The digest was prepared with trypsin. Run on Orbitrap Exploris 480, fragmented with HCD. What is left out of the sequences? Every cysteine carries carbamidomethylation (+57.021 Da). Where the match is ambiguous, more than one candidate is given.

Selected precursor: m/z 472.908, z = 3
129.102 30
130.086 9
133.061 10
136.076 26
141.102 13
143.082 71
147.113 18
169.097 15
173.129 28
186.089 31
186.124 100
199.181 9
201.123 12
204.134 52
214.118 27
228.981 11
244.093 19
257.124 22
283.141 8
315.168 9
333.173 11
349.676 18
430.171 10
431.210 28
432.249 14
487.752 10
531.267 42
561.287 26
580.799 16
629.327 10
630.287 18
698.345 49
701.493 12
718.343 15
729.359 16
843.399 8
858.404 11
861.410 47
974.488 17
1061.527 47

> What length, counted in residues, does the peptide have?
Residues: 13.

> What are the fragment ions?
147.113  y1
204.134  y2
333.173  y3
432.249  y4
561.287  y5
698.345  y6
349.676  y6^2
861.410  y7
431.210  y7^2
974.488  y8
487.752  y8^2
1061.527  y9
531.267  y9^2
580.799  y10^2
143.082  b2
257.124  b3
129.102  y1-H2O
130.086  y1-NH3
186.124  y2-H2O
315.168  y3-H2O
843.399  y7-H2O
173.129  int. SL-CO
186.089  int. AN
201.123  int. SL
214.118  int. NV
430.171  int. YHE
136.076  imm Y

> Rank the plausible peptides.
1. AANVSLYHEVEGK | confident, 99%